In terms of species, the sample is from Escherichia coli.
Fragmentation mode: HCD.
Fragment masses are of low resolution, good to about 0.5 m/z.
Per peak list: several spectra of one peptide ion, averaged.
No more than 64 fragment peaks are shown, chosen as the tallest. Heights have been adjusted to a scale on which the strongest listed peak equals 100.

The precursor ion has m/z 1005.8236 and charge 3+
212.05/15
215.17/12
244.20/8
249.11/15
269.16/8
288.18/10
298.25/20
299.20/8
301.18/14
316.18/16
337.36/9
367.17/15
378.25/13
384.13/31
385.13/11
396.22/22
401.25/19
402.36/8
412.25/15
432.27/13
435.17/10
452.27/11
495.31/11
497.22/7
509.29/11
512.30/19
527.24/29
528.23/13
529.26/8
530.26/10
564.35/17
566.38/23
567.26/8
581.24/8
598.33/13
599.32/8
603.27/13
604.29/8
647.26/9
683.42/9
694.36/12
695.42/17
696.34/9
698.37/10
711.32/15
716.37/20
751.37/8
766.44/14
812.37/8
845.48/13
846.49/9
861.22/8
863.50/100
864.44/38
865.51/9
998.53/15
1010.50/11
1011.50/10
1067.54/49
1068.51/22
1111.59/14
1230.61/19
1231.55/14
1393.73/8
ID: NKFPAFTGEL[+6.0201]PNGDQYYGFPAENDAL[+6.0201]K
Estimated probability: 99%
Calculated monoisotopic mass: 3014.4489 Da; Matched intensity: 41%; Cleavages seen: 11 of 26; Order not shown by the fragments: N1-P4, A5-L10, P11-Q15, F19-P20, A25-K27
Assignments: 215.17 a_2, 244.20 b_4²⁺, 337.36 y_3, 384.13 y_7²⁺, 432.27 b_8²⁺ or y_8²⁺, 452.27 y_4, 566.38 y_5, 567.26 y_5 M+1, 695.42 y_6, 696.34 y_6 M+1, 766.44 y_7, 845.48 b_8-H2O or y_8-H2O, 863.50 y_8 or b_8, 1010.50 y_9, 1067.54 y_10, 1068.51 y_10 M+1, 1111.59 b_10, 1230.61 y_11, 1231.55 y_11 M+1, 1393.73 y_12